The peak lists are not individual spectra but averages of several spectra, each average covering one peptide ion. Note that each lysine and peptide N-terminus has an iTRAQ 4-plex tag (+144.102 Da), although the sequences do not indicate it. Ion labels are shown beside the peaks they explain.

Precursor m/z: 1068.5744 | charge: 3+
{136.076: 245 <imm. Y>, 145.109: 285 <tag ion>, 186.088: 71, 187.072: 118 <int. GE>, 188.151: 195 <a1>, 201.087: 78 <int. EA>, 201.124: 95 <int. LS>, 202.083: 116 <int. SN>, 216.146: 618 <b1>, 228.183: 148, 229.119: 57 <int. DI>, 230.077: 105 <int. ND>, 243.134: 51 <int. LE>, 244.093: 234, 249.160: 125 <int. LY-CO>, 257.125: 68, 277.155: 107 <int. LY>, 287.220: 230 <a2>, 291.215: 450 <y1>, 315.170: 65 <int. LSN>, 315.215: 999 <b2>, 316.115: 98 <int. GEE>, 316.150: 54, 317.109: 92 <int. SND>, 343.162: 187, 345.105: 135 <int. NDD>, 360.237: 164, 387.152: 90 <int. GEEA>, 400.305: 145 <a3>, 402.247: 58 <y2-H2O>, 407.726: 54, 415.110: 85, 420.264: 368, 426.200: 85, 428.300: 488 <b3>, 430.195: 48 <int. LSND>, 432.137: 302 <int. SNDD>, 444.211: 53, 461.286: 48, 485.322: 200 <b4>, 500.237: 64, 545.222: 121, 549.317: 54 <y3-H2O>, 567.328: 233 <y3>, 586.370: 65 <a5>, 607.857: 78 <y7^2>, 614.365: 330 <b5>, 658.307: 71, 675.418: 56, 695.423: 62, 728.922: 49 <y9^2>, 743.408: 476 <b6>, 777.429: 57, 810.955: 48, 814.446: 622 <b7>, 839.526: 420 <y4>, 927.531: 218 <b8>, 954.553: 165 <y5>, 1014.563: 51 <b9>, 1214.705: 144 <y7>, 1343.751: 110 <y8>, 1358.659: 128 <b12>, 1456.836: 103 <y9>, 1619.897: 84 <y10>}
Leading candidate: AVIGEEALSNDDILYLEFLDKFEK 0.99
Formula: C139[13C]9H231N30[15N]3O45
Calculated monoisotopic mass: 3202.7015 Da
Intensity explained: 81%
Cleavages seen: 18 of 23
Order not fixed by the main ion series: N10-D12, F18-L19, F22-E23

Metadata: Sample species: Plasmodium falciparum. The spectra were recorded with HCD fragmentation.